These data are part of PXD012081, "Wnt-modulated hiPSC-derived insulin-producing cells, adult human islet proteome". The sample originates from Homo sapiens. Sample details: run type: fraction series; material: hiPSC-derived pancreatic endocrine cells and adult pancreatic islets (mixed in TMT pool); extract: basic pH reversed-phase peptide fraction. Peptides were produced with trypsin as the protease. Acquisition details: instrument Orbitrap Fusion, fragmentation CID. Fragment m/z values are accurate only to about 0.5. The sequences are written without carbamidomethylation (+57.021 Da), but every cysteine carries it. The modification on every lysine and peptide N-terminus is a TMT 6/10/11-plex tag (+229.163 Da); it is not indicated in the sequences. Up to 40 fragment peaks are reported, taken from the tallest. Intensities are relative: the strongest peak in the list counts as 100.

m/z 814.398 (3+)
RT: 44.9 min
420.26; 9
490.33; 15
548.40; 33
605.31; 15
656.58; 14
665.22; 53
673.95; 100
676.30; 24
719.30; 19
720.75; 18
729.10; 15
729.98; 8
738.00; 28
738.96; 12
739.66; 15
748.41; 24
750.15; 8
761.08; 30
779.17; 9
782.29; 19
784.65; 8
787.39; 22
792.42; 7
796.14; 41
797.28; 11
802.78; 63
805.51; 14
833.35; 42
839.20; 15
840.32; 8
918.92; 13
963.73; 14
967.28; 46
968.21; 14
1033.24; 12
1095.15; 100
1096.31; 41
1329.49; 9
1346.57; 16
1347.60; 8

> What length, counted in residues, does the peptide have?
Residue count: 17.

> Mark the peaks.
490.33 -> y2, 605.31 -> y3, 719.30 -> y4, 833.35 -> y5, 1346.57 -> y10, 673.95 -> y10²⁺, 738.00 -> y11²⁺, 676.30 -> b4, 839.20 -> b5, 420.26 -> b5²⁺, 967.28 -> b6, 1095.15 -> b7, 748.41 -> b11²⁺, 918.92 -> b14²⁺, 796.14 -> b12-H2O²⁺, 548.40 -> b3 or b7²⁺, 840.32 -> b5 13C, 968.21 -> b6 13C, 1096.31 -> b7 13C, 1347.60 -> y10 13C

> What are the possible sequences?
M(+15.99)NGQYQQPTDSLNNDNK
Confidence in the match: very high